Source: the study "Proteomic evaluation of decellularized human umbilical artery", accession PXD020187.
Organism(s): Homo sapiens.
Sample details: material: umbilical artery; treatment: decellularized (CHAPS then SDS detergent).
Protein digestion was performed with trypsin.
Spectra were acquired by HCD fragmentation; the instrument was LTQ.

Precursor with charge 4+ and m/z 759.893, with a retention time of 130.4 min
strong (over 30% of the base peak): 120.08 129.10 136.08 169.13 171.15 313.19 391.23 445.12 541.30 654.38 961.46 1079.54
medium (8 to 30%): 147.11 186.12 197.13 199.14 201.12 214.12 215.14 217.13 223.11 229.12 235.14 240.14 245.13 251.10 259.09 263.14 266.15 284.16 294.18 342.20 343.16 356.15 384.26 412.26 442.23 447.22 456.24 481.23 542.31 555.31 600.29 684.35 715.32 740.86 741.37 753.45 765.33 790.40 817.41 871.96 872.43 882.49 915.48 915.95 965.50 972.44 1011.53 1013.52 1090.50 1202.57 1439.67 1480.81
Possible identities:
* VVNVEIVEEPVSYVSGEKPEEFSVPFK (confident)
Theoretical neutral mass: 3035.5379 Da
Share of listed intensity explained: 74%
Backbone bonds with an ion: 14 of 26
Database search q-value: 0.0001
Protein match: Synemin (SYNM, O15061)
Residues: 743-769
Precursor neutral mass: 3035.543 Da
Order taken from the database: P10-Y13, S15-K18, P19-V24
Ion assignments: imm(F) at 120.08, y1-H2O at 129.10, imm(Y) at 136.08, y1 at 147.11, PV-CO internal at 169.13, a2 at 171.15, VN-CO internal at 186.12, PV internal at 197.13, b2 at 199.14, VE-CO internal at 201.12, VN internal at 214.12, PF-CO internal at 217.13, SY-CO internal at 223.11, VE internal at 229.12, YV-CO internal at 235.14, PF internal at 245.13, SY internal at 251.10, EE internal at 259.09, YV internal at 263.14, PVS-H2O internal at 266.15, PVS internal at 284.16, y2 at 294.18, b3 at 313.19, VEI internal at 342.20, NVE internal at 343.16, EEP internal at 356.15, a4 at 384.26, y3 at 391.23, b4 at 412.26, VNVE internal at 442.23, PVSY internal at 447.22, NVEI internal at 456.24, b5 at 541.30, b5+i at 542.31, b6 at 654.38, y13^2 at 740.86, y13^2+i at 741.37, b7 at 753.45, y14^2 at 790.40, b8 at 882.49, b9 at 1011.53, y18^2 at 1013.52, y9 at 1079.54